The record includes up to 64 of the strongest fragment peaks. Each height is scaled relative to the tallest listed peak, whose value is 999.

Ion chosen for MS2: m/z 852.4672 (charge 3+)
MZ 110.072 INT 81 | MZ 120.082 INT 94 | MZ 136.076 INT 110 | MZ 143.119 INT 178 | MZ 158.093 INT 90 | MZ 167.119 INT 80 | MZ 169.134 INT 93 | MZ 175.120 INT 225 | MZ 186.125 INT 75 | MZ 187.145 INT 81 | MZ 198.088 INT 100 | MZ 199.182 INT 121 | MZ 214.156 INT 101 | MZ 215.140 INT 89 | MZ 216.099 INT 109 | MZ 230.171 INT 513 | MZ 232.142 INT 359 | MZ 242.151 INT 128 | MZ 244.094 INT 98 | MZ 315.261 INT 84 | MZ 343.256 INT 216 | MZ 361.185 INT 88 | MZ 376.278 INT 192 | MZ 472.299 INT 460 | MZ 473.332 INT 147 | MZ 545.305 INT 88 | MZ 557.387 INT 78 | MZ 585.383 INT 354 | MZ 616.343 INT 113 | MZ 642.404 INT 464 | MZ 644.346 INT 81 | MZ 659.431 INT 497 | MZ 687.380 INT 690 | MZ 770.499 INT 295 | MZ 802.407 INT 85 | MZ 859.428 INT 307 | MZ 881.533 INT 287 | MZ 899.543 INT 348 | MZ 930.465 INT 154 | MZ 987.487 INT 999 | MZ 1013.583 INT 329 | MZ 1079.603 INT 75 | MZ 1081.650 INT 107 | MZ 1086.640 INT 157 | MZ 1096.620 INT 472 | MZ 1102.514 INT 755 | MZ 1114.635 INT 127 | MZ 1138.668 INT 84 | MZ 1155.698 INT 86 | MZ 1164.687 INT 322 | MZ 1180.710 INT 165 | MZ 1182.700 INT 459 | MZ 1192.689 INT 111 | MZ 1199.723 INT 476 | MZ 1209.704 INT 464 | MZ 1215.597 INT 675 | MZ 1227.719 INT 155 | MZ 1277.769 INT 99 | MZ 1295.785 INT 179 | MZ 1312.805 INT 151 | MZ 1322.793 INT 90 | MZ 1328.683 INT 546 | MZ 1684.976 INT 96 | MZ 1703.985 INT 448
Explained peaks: 158.093 -> y1-NH3, 175.120 -> y1, 198.088 -> int NT-H2O, 215.140 -> a2, 216.099 -> int NT, 230.171 -> tag ion, 232.142 -> y2, 244.094 -> int EN, 361.185 -> y3, 545.305 -> y5, 616.343 -> y6, 687.380 -> y7, 770.499 -> b5, 802.407 -> y8, 859.428 -> y9, 881.533 -> b6-H2O, 899.543 -> b6, 930.465 -> y10, 987.487 -> y11, 1013.583 -> b7, 1086.640 -> a8, 1096.620 -> b8-H2O, 1102.514 -> y12, 1114.635 -> b8, 1199.723 -> a9, 1209.704 -> b9-H2O, 1215.597 -> y13, 1227.719 -> b9, 1322.793 -> b10-H2O, 1328.683 -> y14
Call: IEIGK[TMT6plex]ENTIIIDGAGDAAAIEGR
Assignment confidence: 0.99
Bond coverage: 17 of 22
From protein: Chaperonin GroEL (groEL, Q0KDR7)
Protein positions: 323-345
Species: Cupriavidus necator
Neutral mass: 2554.380 Da
Order not fixed by the main ion series: I1-K5, A19-I20

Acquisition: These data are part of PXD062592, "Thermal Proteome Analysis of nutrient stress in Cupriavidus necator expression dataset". Biological source: Cupriavidus necator H16. Recorded for this sample: strain: H16; material: cells. Enzyme used for proteolysis: trypsin. Mass spectrometer used: Q Exactive. Fragment peaks have been charge-reduced to 1+ wherever their charge could be determined.